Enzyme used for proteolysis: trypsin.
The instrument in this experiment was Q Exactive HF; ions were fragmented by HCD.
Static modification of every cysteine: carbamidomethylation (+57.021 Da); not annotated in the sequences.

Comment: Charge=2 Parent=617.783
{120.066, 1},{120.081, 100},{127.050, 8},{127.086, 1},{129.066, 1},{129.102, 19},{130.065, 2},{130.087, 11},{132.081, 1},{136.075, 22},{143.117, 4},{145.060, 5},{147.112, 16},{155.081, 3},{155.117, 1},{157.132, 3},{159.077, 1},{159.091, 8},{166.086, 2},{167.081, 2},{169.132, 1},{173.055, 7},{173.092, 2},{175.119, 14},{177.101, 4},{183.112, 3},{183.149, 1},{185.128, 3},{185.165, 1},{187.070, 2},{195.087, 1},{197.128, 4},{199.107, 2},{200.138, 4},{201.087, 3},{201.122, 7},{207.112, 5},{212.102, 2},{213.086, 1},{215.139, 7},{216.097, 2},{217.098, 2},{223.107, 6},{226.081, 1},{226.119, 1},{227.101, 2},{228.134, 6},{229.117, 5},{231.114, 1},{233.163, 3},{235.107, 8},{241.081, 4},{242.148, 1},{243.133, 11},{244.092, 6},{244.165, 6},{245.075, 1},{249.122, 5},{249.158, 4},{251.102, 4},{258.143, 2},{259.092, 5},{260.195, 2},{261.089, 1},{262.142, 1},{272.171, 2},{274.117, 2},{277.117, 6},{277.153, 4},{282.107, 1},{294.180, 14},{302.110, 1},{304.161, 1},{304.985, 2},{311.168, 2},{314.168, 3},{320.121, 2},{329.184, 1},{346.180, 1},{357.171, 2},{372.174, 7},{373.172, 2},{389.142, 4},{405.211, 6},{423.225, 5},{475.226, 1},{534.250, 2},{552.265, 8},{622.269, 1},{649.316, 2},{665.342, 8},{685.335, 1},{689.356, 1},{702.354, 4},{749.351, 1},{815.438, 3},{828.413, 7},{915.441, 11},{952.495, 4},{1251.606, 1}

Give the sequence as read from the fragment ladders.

At charge 2+, a precursor m/z of 617.783 gives a neutral mass of 1233.551 Da.

y ions read from the C-terminal end; the starting point is water plus a proton (19.018):
y1 147.112: +128.094 = K
y2 294.180: +147.068 = F
y3 423.225: +129.045 = E
y4 552.265: +129.040 = E
y5 665.342: +113.077 = L/I
y6 828.413: +163.071 = Y
y7 915.441: +87.028 = S
Step from the final y ion to the whole peptide (MH+): 319.12 = an open gap

b-ion series, N-terminus onward, starting at 1.007 (a proton):
b2 173.055: +172.048 = a mass that would fit D + G
b3 320.121: +147.066 = F

Putting the steps together: <gap 172.048>FSYLEEFK. This is not a full sequence. I and L are not distinguished.

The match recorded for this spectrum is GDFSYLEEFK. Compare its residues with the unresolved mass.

172.048 = GD (calculated 172.048)
Its calculated mass is 1233.555 Da, and the precursor gives 1233.551.

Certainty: secure
Assigned peaks: 120.08 imm(F); 129.10 y1-18; 130.09 y1-17; 136.08 imm(Y); 145.06 a2; 147.11 y1; 173.06 b2; 207.11 internal FS-28; 215.14 internal LE-28; 217.10 internal FS-18; 223.11 internal SY-28; 235.11 internal FS; 241.08 internal EE-18; 243.13 internal LE; 249.12 internal EF-28; 251.10 internal SY; 259.09 internal EE; 277.12 internal EF; 277.15 y2-17; 294.18 y2; 302.11 b3-18; 320.12 b3; 372.17 internal LEE; 389.14 b4-18; 405.21 y3-18; 423.23 y3; 534.25 y4-18; 552.27 y4; 665.34 y5; 828.41 y6; 915.44 y7